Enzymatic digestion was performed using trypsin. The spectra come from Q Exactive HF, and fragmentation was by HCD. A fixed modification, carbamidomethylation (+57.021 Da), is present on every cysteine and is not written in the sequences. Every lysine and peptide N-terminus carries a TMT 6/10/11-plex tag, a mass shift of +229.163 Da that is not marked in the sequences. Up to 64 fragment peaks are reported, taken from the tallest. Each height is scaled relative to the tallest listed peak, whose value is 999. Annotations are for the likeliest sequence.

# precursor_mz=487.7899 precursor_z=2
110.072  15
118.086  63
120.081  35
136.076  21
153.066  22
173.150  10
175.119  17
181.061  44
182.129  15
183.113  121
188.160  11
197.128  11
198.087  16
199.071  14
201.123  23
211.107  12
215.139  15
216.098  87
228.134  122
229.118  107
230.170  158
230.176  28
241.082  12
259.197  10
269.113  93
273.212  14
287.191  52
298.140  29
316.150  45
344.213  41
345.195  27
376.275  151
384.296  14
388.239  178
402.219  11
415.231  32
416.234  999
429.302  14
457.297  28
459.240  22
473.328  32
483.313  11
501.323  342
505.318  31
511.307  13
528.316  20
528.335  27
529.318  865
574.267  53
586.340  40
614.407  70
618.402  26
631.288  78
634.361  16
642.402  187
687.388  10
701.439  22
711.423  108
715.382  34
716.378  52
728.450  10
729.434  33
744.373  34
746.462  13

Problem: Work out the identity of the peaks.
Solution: 118.086: y1 +V; 287.191: b1 +G; 416.234: b2 +E; 529.318: b3 +I; 642.402: b4 +I; 729.434: b5 +S; 228.134: y2-H2O; 229.118: y2-NH3; 316.150: y3-NH3; 511.307: b3-H2O; 711.423: b5-H2O; 259.197: a1; 388.239: a2; 501.323: a3; 614.407: a4; 701.439: a5; 183.113: internal IS-H2O; 198.087: internal SQ-H2O; 201.123: internal IS; 216.098: internal SQ; 230.170: whole tag

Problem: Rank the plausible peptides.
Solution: GEIISQV
Est. probability: 99%

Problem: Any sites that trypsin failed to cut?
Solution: It has none.

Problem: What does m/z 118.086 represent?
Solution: m/z 118.086 represents y1, namely the last residue (V), charge 1+.